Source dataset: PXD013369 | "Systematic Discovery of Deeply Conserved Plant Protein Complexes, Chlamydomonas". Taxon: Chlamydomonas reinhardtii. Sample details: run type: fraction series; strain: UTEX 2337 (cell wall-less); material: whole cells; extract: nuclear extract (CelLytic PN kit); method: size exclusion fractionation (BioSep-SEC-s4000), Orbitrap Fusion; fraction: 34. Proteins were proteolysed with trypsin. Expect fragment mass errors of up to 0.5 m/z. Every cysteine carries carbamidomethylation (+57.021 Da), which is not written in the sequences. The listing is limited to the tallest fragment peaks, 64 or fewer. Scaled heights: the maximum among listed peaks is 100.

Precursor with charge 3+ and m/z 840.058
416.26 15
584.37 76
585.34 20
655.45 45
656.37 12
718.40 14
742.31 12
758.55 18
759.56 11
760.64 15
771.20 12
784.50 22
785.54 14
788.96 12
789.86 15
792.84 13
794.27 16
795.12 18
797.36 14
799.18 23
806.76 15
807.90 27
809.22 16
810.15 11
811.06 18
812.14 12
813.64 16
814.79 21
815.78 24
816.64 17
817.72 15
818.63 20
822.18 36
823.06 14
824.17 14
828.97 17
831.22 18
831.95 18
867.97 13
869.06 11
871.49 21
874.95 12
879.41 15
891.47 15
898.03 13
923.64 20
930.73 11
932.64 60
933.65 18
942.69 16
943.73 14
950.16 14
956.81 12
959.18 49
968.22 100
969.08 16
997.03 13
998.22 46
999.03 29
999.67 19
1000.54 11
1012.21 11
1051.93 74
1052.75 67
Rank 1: SKGGSGSAPSASTSASAGAGASEAPAPSGR - 0.90
PTMs: none; Elemental formula: C99H164N34O43; Monoisotopic mass: 2517.1692 Da; Matched intensity: 41%; Bonds covered: 7 of 29; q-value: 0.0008; Measured neutral mass: 2517.152 Da; Stretches of unproven order: S1-A19, P25-A26, P27-R30
Explained peaks:
416.26 15 y4
584.37 76 y6
585.34 20 y6 M+1
655.45 45 y7
656.37 12 y7 M+1
718.40 14 unknown
742.31 12 unknown
758.55 18 unknown
759.56 11 unknown
760.64 15 b19^2
771.20 12 unknown
784.50 22 y8
785.54 14 y8 M+1
788.96 12 b20^2
789.86 15 unknown
792.84 13 unknown
794.27 16 unknown
795.12 18 unknown
797.36 14 unknown
799.18 23 unknown
806.76 15 unknown
807.90 27 unknown
809.22 16 unknown
810.15 11 unknown
811.06 18 unknown
812.14 12 unknown
813.64 16 unknown
814.79 21 unknown
815.78 24 unknown
816.64 17 unknown
817.72 15 unknown
818.63 20 unknown
822.18 36 unknown
823.06 14 unknown
824.17 14 unknown
828.97 17 unknown
831.22 18 unknown
831.95 18 unknown
867.97 13 b22^2
869.06 11 unknown
871.49 21 y9
874.95 12 unknown
879.41 15 unknown
891.47 15 unknown
898.03 13 unknown
923.64 20 unknown
930.73 11 unknown
932.64 60 b23^2
933.65 18 unknown
942.69 16 unknown
943.73 14 unknown
950.16 14 unknown
956.81 12 unknown
959.18 49 b24-H2O^2
968.22 100 b24^2
969.08 16 unknown
997.03 13 unknown
998.22 46 unknown
999.03 29 unknown
999.67 19 y11
1000.54 11 y11 M+1
1012.21 11 unknown
1051.93 74 b26^2 or y25^2
1052.75 67 unknown